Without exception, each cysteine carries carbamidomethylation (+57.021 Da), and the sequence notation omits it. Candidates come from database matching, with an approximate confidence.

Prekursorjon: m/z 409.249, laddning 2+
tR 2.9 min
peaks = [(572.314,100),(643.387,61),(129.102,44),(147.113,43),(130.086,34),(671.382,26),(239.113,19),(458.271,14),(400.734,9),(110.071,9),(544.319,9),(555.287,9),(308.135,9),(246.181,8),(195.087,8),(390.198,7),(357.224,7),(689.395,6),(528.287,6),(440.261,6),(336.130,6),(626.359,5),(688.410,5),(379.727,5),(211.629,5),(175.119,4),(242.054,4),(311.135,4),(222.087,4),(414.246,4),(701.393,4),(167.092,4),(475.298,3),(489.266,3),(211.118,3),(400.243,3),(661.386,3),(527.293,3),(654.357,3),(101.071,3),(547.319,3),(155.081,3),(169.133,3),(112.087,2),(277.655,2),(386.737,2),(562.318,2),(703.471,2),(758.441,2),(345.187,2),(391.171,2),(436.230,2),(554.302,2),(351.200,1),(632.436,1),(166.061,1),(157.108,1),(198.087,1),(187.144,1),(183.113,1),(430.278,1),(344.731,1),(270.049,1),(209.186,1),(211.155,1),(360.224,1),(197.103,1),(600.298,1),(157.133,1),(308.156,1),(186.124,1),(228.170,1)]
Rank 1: RVTTNVK [0.99]
Theoretical neutral mass: 816.4818 Da
Intensity explained: 69%
Backbone bonds with an ion: 6 of 6
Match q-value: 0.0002
Protein: Amyloid beta precursor protein binding family B member 2 (APBB2, Q92870)
Taxon: Homo sapiens
Measured neutral mass: 816.483 Da
Stretches of unproven order: none
Ions assigned: imm. R-NH3 at 112.09, y1-H2O+ at 129.10, y1-NH3+ at 130.09, y1+ at 147.11, y2-H2O+ at 228.17, y2+ at 246.18, b5-H2O++ at 277.66, b3+ at 357.22, y3+ at 360.22, precursor-H2O++ at 400.24, precursor-NH3++ at 400.73, a4+ at 430.28, b4-H2O+ at 440.26, b4+ at 458.27, a5+ at 544.32, b5-H2O+ at 554.30, b5-NH3+ at 555.29, y5+ at 562.32, b5+ at 572.31, a6+ at 643.39, b6-NH3+ at 654.36, y6+ at 661.39, b6+ at 671.38

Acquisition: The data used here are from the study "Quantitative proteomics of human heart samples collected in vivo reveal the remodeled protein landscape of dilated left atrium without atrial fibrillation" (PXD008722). The sample originates from Homo sapiens. The sample: material: right atrium biopsy; clinical group: mitral valve regurgitation; fraction: 11. Peptides were produced with trypsin as the protease. Spectra were acquired by HCD fragmentation; the instrument was Q Exactive.